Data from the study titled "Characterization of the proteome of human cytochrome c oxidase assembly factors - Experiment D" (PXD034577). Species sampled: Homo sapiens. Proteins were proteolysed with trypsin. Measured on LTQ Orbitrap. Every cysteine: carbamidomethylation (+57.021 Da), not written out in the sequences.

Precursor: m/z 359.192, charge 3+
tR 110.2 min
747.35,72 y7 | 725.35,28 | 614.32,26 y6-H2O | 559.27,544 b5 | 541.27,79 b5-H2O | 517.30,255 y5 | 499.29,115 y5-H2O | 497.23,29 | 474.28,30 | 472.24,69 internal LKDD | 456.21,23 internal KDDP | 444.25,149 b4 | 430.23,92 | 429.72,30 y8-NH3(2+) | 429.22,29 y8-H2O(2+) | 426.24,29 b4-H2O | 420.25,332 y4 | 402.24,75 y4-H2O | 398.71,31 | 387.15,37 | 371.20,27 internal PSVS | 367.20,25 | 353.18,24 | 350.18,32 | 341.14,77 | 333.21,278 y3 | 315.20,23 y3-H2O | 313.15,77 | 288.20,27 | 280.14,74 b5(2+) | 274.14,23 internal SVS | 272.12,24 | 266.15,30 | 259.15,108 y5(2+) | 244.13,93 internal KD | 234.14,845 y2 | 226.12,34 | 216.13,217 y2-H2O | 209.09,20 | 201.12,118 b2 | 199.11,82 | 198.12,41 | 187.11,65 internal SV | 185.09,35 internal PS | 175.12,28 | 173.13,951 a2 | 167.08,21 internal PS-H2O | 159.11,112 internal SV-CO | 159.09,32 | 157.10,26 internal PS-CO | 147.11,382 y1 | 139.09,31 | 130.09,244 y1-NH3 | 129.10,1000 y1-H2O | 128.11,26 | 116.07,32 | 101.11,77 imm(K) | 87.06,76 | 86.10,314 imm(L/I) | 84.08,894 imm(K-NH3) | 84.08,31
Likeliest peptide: SLKDDPSVSK (very high, 99%)
Modified residues: none | Molecular formula: C45H78N12O18 | Share of listed intensity explained: 89% | Cleavages seen: 8 of 9 | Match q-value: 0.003 | From protein: Immunoglobulin G-binding protein A (spa, P38507) | Organism: Staphylococcus aureus